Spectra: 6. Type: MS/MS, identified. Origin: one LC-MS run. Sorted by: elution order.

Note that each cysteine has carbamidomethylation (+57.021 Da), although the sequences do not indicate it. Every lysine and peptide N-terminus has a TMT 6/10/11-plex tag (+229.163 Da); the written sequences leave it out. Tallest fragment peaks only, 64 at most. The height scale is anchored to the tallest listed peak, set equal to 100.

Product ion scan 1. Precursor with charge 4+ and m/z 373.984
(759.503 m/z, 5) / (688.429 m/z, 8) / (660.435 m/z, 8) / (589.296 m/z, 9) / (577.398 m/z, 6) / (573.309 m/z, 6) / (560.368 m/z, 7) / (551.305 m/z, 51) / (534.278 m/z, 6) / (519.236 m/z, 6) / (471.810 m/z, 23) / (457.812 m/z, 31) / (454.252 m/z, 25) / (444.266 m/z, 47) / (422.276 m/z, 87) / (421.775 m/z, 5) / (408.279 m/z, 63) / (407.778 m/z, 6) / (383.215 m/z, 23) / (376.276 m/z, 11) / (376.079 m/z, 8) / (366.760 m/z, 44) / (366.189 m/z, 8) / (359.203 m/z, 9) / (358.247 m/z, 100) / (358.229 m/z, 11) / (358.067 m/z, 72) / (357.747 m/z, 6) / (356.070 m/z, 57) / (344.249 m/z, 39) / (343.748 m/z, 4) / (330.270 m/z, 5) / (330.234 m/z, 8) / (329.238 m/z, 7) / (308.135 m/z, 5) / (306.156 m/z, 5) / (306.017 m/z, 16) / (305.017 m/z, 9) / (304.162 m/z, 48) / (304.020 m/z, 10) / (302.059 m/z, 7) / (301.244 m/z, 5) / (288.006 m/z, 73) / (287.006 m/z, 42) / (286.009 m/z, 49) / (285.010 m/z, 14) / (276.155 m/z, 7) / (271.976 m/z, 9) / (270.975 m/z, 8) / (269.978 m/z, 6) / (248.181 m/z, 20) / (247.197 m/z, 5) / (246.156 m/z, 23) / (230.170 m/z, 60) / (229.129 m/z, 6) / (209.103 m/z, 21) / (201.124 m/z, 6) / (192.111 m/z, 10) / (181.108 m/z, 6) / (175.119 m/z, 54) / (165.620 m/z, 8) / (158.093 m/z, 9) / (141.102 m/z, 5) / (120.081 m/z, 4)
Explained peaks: y1 +R at 175.119, y2 +A at 246.156, y3 +H at 383.215, y3(2+) at 192.111, y4 +A at 454.252, y5 +P at 551.305, y5(2+) at 276.155, b1 +Q at 358.229, b2(2+) +K at 358.247, b3(2+) +Q at 422.276, b4(2+) +V at 471.810, y1-NH3 at 158.093, y2-NH3 at 229.129, y3-NH3 at 366.189, y5-NH3 at 534.278, a1 at 330.234, int(PAH) at 306.156, whole tag at 230.170
What it could be:
1. QKQVPAHAR (99%)
Chemical formula: C60[13C]8H115N19[15N]2O16; Monoisotopic mass: 1491.9040 Da; Explained intensity: 38%; Order taken from the database: none

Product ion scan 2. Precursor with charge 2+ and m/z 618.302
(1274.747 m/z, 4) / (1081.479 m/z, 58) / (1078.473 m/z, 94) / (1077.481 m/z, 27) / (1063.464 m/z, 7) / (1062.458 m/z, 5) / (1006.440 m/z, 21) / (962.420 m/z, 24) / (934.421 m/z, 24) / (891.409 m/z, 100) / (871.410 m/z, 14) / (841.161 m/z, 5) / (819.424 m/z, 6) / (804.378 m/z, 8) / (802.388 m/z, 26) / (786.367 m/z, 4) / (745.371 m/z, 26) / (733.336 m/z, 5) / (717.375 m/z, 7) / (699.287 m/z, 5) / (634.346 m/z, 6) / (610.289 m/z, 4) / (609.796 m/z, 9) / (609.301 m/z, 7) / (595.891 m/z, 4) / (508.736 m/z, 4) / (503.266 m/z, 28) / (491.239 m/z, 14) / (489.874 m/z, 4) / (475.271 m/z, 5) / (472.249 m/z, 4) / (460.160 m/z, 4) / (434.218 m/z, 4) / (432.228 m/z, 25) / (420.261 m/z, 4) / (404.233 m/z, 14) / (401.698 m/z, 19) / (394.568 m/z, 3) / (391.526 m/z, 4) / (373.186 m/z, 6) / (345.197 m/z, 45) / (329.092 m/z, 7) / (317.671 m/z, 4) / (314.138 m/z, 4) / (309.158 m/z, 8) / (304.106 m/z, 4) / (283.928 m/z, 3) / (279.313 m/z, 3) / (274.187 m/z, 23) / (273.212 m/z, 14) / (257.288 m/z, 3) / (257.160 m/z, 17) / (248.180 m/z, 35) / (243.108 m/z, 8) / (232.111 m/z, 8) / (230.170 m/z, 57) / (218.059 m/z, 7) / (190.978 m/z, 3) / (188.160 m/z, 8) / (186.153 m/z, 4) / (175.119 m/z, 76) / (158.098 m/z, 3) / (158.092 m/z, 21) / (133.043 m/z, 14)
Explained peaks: y1 +R at 175.119, y2 +V at 274.187, y3 +C at 434.218, y4 +G at 491.239, y6 +NQ at 733.336, y7 +A at 804.378, y8 +S at 891.409, b1 +D at 345.197, b2 +S at 432.228, b3 +A at 503.266, b5 +NQ at 745.371, b6 +G at 802.388, b7 +C at 962.420, y1-NH3 at 158.092, y2-NH3 at 257.160, a2 at 404.233, a3 at 475.271, a5 at 717.375, a7 at 934.421, precursor-H2O(2+) at 609.301, precursor-NH3(2+) at 609.796, int(GC) at 218.059, int(NQ) at 243.108, int(NQGC) at 460.160, Imm-C(cam) at 133.043, whole tag at 230.170
What it could be:
1. DSANQGCVR (99%)
Chemical formula: C45[13C]4H83N16[15N]O18S; Monoisotopic mass: 1234.5927 Da; Explained intensity: 58%; Order taken from the database: N4-Q5

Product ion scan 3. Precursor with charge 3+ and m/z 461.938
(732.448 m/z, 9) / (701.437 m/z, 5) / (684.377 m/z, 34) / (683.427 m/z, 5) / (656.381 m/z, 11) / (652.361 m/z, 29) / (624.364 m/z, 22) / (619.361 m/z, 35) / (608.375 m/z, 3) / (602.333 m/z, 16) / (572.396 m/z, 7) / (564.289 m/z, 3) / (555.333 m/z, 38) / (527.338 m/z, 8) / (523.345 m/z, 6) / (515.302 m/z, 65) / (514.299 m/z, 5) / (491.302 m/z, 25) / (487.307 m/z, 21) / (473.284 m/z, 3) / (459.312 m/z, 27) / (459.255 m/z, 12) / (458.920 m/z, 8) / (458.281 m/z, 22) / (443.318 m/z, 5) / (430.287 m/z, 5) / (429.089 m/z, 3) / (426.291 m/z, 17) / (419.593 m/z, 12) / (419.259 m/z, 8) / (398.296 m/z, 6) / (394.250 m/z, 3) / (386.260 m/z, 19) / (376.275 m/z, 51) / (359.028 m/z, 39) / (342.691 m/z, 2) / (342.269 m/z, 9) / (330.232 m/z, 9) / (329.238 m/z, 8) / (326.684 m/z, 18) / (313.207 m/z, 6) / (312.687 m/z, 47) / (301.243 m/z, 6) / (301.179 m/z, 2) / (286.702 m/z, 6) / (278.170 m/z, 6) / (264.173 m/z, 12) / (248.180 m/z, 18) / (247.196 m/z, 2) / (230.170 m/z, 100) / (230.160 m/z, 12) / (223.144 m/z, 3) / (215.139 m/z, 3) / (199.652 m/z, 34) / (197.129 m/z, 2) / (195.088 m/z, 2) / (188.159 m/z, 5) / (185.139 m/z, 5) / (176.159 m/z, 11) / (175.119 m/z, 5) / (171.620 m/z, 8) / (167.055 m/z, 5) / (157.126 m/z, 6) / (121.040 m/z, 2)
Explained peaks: y1 +K at 376.275, y2 +D at 491.302, y3 +Q at 619.361, y4 +I at 732.448, b1 +V at 329.238, b2 +E at 458.281, b3 +G at 515.302, b4 +H at 652.361, b4(2+) at 326.684, y3-NH3 at 602.333, y3-H2O(2+) at 301.179, a1 at 301.243, a2 at 430.287, a3 at 487.307, a4 at 624.364, whole tag at 230.170
What it could be:
1. VEGHIQDK (99%)
Chemical formula: C55[13C]8H104N14[15N]2O18; Monoisotopic mass: 1382.7924 Da; Explained intensity: 46%; Order taken from the database: none

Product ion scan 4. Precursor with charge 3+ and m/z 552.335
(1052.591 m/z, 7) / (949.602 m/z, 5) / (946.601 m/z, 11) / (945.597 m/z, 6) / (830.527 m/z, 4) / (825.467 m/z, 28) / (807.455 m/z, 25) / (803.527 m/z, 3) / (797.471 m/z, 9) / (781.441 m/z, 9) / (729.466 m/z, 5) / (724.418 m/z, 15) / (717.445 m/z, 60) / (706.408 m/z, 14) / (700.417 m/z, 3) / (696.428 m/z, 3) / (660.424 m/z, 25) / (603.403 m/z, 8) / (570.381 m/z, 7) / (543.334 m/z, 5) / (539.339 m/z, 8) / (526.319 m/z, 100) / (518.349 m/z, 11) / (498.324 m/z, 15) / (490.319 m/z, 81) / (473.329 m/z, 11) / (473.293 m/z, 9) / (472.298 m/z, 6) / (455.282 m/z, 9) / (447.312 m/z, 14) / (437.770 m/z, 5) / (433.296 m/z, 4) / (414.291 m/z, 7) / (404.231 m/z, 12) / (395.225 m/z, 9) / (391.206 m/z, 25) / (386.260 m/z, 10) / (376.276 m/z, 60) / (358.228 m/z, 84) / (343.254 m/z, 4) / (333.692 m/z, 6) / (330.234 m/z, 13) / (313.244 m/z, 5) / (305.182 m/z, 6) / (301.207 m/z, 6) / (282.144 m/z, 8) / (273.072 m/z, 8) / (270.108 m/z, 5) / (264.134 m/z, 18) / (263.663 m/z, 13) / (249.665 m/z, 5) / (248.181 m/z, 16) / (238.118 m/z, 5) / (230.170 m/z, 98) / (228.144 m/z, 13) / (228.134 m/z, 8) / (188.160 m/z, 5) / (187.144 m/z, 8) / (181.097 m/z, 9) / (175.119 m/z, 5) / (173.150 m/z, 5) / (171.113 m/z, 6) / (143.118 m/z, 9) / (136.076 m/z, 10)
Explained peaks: y1 +K at 376.276, y2 +N at 490.319, y3 +L at 603.403, y4 +G at 660.424, y5 +G at 717.445, y6 +I at 830.527, b1 +Q at 358.228, b2 +P at 455.282, b3 +A at 526.319, b5 +PT at 724.418, b6 +T at 825.467, b9 +IGG at 1052.591, y2-NH3 at 473.293, y5-NH3 at 700.417, b5-H2O at 706.408, b6-H2O at 807.455, a1 at 330.234, a3 at 498.324, a5 at 696.428, a6 at 797.471, int(IG-CO) at 143.118, int(IG) at 171.113, int(LN) at 228.134, whole tag at 230.170
What it could be:
1. QPAPTTIGGLNK (99%)
Chemical formula: C68[13C]8H129N17[15N]2O21; Monoisotopic mass: 1653.9820 Da; Explained intensity: 67%; Order taken from the database: P4-T5

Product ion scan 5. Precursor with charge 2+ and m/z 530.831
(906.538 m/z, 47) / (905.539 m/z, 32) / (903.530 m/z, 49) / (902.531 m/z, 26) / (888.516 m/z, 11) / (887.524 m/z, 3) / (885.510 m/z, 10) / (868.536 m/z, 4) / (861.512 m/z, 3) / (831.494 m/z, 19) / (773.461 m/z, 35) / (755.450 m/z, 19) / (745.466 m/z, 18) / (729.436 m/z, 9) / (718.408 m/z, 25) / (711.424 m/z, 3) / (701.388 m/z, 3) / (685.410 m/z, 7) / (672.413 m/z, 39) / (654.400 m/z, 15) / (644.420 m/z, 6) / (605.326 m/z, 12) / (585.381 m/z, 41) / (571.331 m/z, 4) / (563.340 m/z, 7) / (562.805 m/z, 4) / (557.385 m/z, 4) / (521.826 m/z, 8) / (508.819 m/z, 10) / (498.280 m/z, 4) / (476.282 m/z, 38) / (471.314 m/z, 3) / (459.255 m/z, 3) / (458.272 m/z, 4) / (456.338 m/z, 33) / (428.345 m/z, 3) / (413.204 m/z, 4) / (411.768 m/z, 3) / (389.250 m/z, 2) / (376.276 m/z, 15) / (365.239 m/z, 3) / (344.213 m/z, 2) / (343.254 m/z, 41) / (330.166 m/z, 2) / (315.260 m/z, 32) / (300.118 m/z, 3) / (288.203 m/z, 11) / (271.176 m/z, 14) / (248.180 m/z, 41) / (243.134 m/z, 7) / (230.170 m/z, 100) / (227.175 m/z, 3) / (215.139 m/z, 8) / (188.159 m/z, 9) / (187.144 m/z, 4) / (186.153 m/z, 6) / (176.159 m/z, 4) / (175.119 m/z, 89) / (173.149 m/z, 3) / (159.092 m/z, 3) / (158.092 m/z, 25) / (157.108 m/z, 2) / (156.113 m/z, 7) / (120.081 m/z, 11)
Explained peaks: y1 +R at 175.119, y2 +L at 288.203, y3 +T at 389.250, y4 +S at 476.282, y5 +E at 605.326, y6 +L at 718.408, b1 +L at 343.254, b2 +L at 456.338, b3 +E at 585.381, b4 +S at 672.413, b5 +T at 773.461, y1-H2O at 157.108, y1-NH3 at 158.092, y2-NH3 at 271.176, y4-H2O at 458.272, y4-NH3 at 459.255, y6-NH3 at 701.388, b4-H2O at 654.400, b5-H2O at 755.450, b6-H2O at 868.536, a1 at 315.260, a2 at 428.345, a3 at 557.385, a4 at 644.420, a5 at 745.466, precursor-H2O(2+) at 521.826, int(TL-CO) at 187.144, int(TL) at 215.139, int(LE) at 243.134, int(LES) at 330.166, whole tag at 230.170
What it could be:
1. LLESTLR (99%)
Chemical formula: C44[13C]4H86N11[15N]O14; Monoisotopic mass: 1059.6491 Da; Explained intensity: 64%; Order taken from the database: none

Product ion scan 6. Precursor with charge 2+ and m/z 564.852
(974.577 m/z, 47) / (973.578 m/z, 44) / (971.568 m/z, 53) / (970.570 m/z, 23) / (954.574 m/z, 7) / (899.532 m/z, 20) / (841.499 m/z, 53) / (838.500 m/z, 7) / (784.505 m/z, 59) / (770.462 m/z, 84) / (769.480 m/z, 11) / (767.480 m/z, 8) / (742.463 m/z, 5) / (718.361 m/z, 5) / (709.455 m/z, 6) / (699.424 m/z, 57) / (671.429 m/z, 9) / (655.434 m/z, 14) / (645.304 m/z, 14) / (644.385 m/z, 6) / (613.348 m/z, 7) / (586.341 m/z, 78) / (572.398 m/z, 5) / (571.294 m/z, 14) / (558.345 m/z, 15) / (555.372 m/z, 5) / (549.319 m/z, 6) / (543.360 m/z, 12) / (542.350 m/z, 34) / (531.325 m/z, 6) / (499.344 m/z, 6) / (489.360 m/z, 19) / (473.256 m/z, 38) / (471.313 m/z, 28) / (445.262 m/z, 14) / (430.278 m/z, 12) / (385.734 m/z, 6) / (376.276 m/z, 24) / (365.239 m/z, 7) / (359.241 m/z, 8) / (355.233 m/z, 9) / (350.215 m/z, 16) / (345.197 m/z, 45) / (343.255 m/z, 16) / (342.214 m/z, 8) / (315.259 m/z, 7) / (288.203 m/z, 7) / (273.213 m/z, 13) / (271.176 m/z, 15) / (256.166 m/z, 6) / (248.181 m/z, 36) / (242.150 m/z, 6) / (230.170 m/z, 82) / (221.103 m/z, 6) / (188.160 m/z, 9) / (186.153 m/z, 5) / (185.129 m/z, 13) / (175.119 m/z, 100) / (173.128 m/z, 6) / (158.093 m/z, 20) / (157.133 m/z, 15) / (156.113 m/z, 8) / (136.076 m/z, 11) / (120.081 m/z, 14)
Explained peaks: y1 +R at 175.119, y2 +I at 288.203, y3 +A at 359.241, y4 +A at 430.278, y5 +L at 543.360, y7 +QL at 784.505, b1 +D at 345.197, b2 +Q at 473.256, b3 +L at 586.341, b4 +L at 699.424, b5 +A at 770.462, b6 +A at 841.499, y1-NH3 at 158.093, y2-NH3 at 271.176, y3-NH3 at 342.214, y7-NH3 at 767.480, a2 at 445.262, a3 at 558.345, a4 at 671.429, a5 at 742.463, int(LA-CO) at 157.133, int(LA) at 185.129, int(QL) at 242.150, int(LAA) at 256.166, int(QLL) at 355.233, whole tag at 230.170
What it could be:
1. DQLLAAIR (99%)
Chemical formula: C47[13C]4H90N13[15N]O14; Monoisotopic mass: 1127.6865 Da; Explained intensity: 58%; Order taken from the database: none

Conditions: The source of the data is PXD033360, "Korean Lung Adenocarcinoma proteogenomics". The biological source of the sample is Homo sapiens. The sample: material: lung tissue; clinical group: never-smoker lung adenocarcinoma without EGFR or ALK alteration; extract: tryptic peptides, high-pH reversed-phase fraction, global proteome; fraction: 7. Cleaved with trypsin. Fragmentation was carried out by HCD, with Q Exactive as the instrument.